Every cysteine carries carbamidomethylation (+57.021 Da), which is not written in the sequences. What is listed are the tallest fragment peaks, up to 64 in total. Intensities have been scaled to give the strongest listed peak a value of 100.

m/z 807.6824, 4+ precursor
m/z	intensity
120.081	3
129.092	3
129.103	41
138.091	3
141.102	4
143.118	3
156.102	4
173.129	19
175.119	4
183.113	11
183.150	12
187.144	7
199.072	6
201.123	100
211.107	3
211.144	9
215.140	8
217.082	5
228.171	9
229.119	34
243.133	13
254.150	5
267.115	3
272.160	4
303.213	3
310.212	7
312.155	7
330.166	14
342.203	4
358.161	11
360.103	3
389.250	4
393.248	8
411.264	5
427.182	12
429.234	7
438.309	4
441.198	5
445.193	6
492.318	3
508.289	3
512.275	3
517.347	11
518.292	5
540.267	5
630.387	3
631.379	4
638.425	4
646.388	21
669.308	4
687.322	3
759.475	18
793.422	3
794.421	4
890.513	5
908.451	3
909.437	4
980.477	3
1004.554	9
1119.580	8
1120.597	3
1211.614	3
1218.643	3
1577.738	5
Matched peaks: 303.213: y2 | 517.347: y4 | 646.388: y5 | 759.475: y6 | 890.513: y7 | 1004.554: y8 | 1119.580: y9 | 1218.643: y10 | 1577.738: y13 | 229.119: b2 | 358.161: b3 | 445.193: b4 | 687.322: b6 | 129.103: y1-18 | 211.107: b2-18 | 427.182: b4-18 | 540.267: b5-18 | 669.308: b6-18 | 201.123: a2 | 330.166: a3 | 183.150: int. PI-28 | 187.144: int. TL-28 | 199.072: int. ES-18 | 211.144: int. PI | 215.140: int. TL | 217.082: int. ES | 228.171: int. VK | 243.133: int. LE | 310.212: int. PIV | 342.203: int. IEV | 360.103: int. DED | 429.234: int. SIEV | 438.309: int. VKPI | 638.425: int. PIVTVK
Putative peptide: DLESIEVVKPIVTVKDEDVDNMLETLRK (highly likely, 90%)
Formula: C140H239N35O49S
Calculated monoisotopic mass: 3226.7007 Da
Explained intensity: 75%
Protein: Trigger factor (tig, B4EU52)
Observed mass: 3226.700 Da
Order not shown by the fragments: D1-L2, I5-E6, V7-K15, D16-D18, T25-L26, R27-K28

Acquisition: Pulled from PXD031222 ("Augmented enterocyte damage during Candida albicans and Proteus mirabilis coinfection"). The study covers Candida albicans and Proteus mirabilis HI4320. The protease here was trypsin. Analysis was carried out on Q Exactive HF.